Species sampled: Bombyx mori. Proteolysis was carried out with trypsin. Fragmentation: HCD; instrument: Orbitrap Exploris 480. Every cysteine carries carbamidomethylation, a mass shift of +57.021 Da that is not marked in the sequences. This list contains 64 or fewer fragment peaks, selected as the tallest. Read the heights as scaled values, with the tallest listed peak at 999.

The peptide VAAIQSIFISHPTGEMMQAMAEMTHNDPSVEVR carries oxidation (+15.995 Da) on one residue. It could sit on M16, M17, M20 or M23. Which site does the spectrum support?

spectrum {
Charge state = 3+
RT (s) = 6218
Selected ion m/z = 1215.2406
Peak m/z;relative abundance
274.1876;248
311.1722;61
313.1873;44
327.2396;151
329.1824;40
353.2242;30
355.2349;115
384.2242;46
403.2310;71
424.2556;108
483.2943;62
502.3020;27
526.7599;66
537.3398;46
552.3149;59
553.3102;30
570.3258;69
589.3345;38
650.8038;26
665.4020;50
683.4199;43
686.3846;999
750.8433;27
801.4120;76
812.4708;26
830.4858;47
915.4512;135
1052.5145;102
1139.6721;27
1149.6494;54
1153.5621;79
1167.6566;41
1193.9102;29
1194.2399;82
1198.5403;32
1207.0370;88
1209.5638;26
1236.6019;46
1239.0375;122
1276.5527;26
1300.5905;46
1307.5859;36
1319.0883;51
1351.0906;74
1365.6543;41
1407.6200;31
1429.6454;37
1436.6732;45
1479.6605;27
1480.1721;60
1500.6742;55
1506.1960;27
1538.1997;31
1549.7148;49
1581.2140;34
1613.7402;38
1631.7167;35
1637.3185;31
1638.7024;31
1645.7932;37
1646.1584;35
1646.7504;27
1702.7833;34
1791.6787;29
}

Agreement with y11 at 1300.5905, y12 at 1429.6454 and y13 at 1500.6742 is found for M23 but not for M20. Modification at M23 explains y11 at 1300.5905, y12 at 1429.6454 and y13 at 1500.6742; modification at M17 does not. Judged by y11 at 1300.5905, y12 at 1429.6454 and y13 at 1500.6742, the fit is to M23 and not to M16. The answer is M23, corresponding to VAAIQSIFISHPTGEMMQAMAEM[Oxidation]THNDPSVEVR.

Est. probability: 99%
Assignments: 274.19: y2; 311.17: internal IQS-H2O; 313.19: internal AIQ; 327.24: a4; 329.18: internal IQS; 355.23: b4; 384.22: internal AAIQ; 403.23: y3; 483.29: b5; 502.30: y4; 526.76: y9(2+); 552.31: b6-H2O; 570.33: b6; 589.33: y5; 650.80: y11(2+); 665.40: b7-H2O; 686.38: y6; 750.84: y13(2+); 801.41: y7; 812.47: b8-H2O; 830.49: b8; 915.45: y8; 1052.51: y9; 1149.65: b11-H2O; 1153.56: y10; 1167.66: b11; 1193.91: p-CH4SO(3+); 1194.24: p-CH4SO(3+) 13C; 1207.04: y22-CH4SO(2+); 1209.56: p-NH3(3+); 1236.60: y11-CH4SO; 1239.04: y22(2+); 1300.59: y11; 1319.09: y24-CH4SO(2+); 1351.09: y24(2+); 1407.62: y25(2+); 1429.65: y12; 1436.67: y13-CH4SO; 1479.66: b27(2+); 1480.17: b27(2+) 13C; 1500.67: y13; 1581.21: y28(2+); 1631.72: y14